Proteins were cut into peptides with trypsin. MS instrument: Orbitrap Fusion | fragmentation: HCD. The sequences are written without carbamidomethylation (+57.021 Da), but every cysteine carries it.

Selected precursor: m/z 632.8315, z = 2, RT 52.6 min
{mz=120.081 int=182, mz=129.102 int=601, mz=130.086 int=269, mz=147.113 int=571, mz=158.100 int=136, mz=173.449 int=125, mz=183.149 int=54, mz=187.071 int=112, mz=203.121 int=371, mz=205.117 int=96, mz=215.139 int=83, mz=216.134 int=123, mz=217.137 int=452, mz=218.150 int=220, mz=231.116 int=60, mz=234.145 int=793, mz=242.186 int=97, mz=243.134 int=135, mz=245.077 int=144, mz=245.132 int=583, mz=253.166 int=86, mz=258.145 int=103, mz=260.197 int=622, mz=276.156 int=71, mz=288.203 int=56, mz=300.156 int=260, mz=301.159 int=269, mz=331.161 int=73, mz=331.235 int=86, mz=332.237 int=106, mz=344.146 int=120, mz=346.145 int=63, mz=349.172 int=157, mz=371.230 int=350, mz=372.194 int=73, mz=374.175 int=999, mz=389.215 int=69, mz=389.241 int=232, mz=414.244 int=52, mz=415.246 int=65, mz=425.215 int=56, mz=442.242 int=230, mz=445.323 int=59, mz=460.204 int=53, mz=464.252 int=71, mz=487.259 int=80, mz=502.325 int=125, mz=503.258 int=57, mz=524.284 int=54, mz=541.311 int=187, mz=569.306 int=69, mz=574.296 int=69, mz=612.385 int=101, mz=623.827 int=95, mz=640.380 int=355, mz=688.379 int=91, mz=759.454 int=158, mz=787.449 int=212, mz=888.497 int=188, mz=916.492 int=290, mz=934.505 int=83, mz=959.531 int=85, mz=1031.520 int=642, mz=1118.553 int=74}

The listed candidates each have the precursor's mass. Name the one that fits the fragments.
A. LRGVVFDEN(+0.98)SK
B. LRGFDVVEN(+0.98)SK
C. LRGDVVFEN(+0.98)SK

C - LRGDVVFEN(+0.98)SK. Matched b and y ion counts: 7 for A, 8 for B and 10 for C.

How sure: secure, 99%
Peak identities:
234.145 y2
1031.520 b9
129.102 y1-H2O
147.113 y1
640.380 b6
916.492 b8
130.086 y1-NH3
442.242 b4
787.449 b7
888.497 a8
541.311 b5
120.081 immonium F
759.454 a7
349.172 y3
216.134 y2-H2O
612.385 a6
623.827 p-H2O++
253.166 b2-NH3
1118.553 b10
331.161 y3-H2O
425.215 b4-NH3
524.284 b5-NH3
460.204 y4-H2O
414.244 a4